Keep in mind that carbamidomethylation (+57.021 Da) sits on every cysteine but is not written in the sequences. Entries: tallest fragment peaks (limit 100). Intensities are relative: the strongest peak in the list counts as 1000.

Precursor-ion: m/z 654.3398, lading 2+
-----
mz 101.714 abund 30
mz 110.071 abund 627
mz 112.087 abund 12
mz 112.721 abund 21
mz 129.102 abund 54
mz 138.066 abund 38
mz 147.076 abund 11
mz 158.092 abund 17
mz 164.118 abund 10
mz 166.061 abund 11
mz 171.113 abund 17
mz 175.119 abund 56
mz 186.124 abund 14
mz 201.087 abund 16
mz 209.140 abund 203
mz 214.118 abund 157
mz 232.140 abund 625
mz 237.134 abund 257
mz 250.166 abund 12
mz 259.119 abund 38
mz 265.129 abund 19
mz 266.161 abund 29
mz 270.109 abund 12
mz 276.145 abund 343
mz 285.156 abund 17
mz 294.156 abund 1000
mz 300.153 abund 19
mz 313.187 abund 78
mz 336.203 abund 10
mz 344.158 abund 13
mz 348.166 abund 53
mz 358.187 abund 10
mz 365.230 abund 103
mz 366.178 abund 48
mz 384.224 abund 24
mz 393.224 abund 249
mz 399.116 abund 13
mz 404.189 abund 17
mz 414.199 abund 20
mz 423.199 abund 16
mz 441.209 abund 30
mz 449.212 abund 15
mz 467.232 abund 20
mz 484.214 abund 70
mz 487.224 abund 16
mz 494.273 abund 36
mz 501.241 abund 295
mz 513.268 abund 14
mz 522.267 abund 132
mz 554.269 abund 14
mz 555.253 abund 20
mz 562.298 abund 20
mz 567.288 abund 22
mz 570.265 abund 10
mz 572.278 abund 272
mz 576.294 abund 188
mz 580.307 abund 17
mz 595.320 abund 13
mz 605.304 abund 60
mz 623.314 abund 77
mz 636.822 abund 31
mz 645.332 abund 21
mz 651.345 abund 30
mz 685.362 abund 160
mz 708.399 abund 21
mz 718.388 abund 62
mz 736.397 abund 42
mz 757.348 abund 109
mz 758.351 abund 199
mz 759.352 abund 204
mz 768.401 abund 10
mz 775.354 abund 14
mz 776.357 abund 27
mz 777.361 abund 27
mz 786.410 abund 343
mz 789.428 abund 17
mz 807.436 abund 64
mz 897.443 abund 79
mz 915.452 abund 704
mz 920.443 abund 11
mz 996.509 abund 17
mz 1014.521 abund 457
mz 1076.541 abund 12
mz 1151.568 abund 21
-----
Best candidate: GVHVETIAPGDGR
P(correct): 99%
Next best: none found
Molecular formula: C55H90N18O19; Calculated mass: 1306.6630 Da; Bond coverage: 10 of 12; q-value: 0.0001; Order not shown by the fragments: G1-V2, G10-D11
Identified fragments:
mz,ion
175.119,y1 +R
232.140,y2 +G
404.189,y4 +GD
501.241,y5 +P
572.278,y6 +A
685.362,y7 +I
786.410,y8 +T
915.452,y9 +E
1014.521,y10 +V
576.294,y11^2 +H
294.156,b3 +GVH
393.224,b4 +V
522.267,b5 +E
623.314,b6 +T
736.397,b7 +I
807.436,b8 +A
1076.541,b11 +PGD
567.288,b12^2 +G
158.092,y1-17
484.214,y5-17
554.269,y6-18
555.253,y6-17
768.401,y8-18
897.443,y9-18
996.509,y10-18
276.145,b3-18
605.304,b6-18
718.388,b7-18
789.428,b8-18
129.102,a2
266.161,a3
365.230,a4
494.273,a5
595.320,a6
708.399,a7
645.332,prec-18^2
209.140,VH-28 internal
237.134,VH internal
270.109,PGD internal
336.203,VHV internal
348.166,HVE-18 internal
366.178,HVE internal
110.071,imm. H
112.087,imm. R-17

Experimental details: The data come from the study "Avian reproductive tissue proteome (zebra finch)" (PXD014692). organism=Taeniopygia guttata. The study characterises the germline-restricted chromosome (GRC) of the zebra finch and tests whether GRC-linked gene paralogs are translated. Testes from seven males and ovaries from two females were analysed by gel-fractionated shotgun proteomics, searching for peptides specific to GRC-linked versus autosomal paralogs. Experimental condition: run type: fraction series; extract: RIPA buffer protein extract, SDS-PAGE in-gel tryptic digest. Proteins were proteolysed with trypsin. The peptide ions were fragmented by HCD; the mass spectrometer was Q Exactive.